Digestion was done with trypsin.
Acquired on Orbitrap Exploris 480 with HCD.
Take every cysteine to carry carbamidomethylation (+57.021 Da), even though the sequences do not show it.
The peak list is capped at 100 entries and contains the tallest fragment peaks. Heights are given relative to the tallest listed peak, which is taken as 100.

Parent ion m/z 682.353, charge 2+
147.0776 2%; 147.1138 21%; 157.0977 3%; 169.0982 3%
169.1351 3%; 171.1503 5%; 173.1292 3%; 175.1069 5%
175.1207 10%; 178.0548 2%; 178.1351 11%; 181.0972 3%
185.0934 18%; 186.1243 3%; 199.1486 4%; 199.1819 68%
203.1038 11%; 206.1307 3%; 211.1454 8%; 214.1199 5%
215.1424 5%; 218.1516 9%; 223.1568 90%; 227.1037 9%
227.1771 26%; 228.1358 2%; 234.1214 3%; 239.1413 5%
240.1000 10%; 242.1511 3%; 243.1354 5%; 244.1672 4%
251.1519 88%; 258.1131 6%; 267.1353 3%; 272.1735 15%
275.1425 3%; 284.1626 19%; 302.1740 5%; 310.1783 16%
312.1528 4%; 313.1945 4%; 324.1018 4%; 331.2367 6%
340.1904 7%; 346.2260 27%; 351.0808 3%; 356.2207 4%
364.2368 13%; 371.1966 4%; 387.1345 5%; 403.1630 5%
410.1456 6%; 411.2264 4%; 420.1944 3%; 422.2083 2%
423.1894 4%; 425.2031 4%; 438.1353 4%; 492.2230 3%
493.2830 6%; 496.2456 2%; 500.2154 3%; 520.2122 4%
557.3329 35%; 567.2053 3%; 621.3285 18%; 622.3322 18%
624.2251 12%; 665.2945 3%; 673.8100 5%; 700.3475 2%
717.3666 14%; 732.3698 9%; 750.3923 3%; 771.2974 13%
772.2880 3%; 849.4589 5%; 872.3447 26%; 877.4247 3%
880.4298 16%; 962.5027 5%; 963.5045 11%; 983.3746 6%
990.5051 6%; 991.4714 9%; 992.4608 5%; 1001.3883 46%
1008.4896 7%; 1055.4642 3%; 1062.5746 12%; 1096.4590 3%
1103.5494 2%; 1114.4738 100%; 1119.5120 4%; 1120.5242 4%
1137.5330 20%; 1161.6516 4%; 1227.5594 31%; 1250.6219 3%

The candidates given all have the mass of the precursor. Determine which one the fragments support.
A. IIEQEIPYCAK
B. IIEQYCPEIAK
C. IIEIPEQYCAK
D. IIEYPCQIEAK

Option B. Ion types: b and y; matched: 8 for A, 11 for B, 7 for C and 7 for D.

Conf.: 99%
Peak annotations:
199.1819,a2
557.3329,y5
227.1771,b2
147.1138,y1
1137.5330,y9
880.4298,y7
717.3666,y6
991.4714,y8-NH3
218.1516,y2
340.1904,int PEI
1008.4896,y8
331.2367,y3
387.1345,int CPE
411.2264,int PEIA
356.2207,b3
371.1966,int IEQ
1250.6219,y10
Another precursor seems to contribute: TTVVNVQPVDYK [z=2] - b2 203.1038, b3 302.1740, y2 310.1783, y3 425.2031, y5 621.3285, y8 962.5027